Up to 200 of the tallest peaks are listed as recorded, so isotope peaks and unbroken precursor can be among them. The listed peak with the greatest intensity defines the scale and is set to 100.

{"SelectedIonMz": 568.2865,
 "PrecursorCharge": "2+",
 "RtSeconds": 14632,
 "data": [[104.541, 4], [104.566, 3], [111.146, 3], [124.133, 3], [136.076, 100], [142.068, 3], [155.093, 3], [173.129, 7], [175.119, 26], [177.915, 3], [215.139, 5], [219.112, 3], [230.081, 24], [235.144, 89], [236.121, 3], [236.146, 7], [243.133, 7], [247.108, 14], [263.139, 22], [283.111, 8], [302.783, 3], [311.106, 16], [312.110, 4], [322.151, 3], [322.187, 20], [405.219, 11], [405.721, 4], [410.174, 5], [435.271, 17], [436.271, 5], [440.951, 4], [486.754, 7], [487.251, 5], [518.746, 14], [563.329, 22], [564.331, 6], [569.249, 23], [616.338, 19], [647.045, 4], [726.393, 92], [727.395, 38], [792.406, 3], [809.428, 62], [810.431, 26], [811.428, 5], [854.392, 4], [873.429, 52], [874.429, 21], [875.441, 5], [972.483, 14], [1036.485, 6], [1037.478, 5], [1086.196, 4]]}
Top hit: VYM(ox)YQLFR - 99%
Formula: C54H78N12O13S | Monoisotopic mass: 1134.5532 Da | Precursor mass error: +4.6 ppm | Bond coverage: 7 of 7 | Organism: Homo sapiens | Measured neutral mass: 1134.558 Da | Stretches of unproven order: none
What each peak is: 136.076 imm Y | 175.119 y(1) | 235.144 a(2) | 236.146 a(2) isotope | 263.139 b(2) | 283.111 internal YM(ox)-28 | 311.106 internal YM(ox) | 312.110 internal YM(ox) isotope | 322.187 y(2) | 410.174 b(3) | 435.271 y(3) | 436.271 y(3) isotope | 518.746 y(7)^2 | 563.329 y(4) | 564.331 y(4) isotope | 726.393 y(5) | 727.395 y(5) isotope | 809.428 y(6)-64 | 810.431 y(6)-64 isotope | 811.428 y(6)-64 2nd isotope | 873.429 y(6) | 874.429 y(6) isotope | 1036.485 y(7)

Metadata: Organism: Homo sapiens. Protease used: trypsin. Fragmentation method: HCD.